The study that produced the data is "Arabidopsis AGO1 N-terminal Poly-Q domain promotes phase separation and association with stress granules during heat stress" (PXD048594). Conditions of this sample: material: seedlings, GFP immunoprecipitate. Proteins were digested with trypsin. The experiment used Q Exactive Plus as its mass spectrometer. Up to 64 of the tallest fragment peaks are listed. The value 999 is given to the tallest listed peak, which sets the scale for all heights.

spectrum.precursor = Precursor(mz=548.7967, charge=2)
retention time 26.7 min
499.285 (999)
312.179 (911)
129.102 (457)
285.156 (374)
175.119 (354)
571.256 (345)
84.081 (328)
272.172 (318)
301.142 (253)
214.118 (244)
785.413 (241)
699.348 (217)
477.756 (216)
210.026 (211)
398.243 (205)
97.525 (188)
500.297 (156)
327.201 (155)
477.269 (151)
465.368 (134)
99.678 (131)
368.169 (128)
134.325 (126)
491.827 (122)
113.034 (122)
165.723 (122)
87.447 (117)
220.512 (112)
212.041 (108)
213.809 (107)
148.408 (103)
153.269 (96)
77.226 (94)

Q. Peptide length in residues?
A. 11 residues long.

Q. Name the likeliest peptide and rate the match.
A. AAAALKGSDHR
Est. probability: 99%

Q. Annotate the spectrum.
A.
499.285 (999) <n/a>
312.179 (911) <y2>
129.102 (457) <n/a>
285.156 (374) <b4>
175.119 (354) <y1>
571.256 (345) <y5>
84.081 (328) <immonium K-NH3>
272.172 (318) <n/a>
301.142 (253) <n/a>
214.118 (244) <b3>
785.413 (241) <b9>
699.348 (217) <y6>
477.756 (216) <y9++>
210.026 (211) <n/a>
398.243 (205) <b5>
97.525 (188) <n/a>
500.297 (156) <n/a>
327.201 (155) <internal AAAL>
477.269 (151) <n/a>
465.368 (134) <n/a>
99.678 (131) <n/a>
368.169 (128) <n/a>
134.325 (126) <n/a>
491.827 (122) <n/a>
113.034 (122) <n/a>
165.723 (122) <n/a>
87.447 (117) <n/a>
220.512 (112) <n/a>
212.041 (108) <n/a>
213.809 (107) <n/a>
148.408 (103) <n/a>
153.269 (96) <n/a>
77.226 (94) <n/a>

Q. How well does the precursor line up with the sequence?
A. The error is +0.3 ppm, given a calculated m/z of 548.7965.

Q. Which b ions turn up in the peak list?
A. b3, b4, b5 and b9.

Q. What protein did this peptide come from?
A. 5-methyltetrahydropteroyltriglutamate--homocysteine methyltransferase 1 (MS1, O50008), residues 401 to 411; the same sequence is also encoded elsewhere (other genes: 4).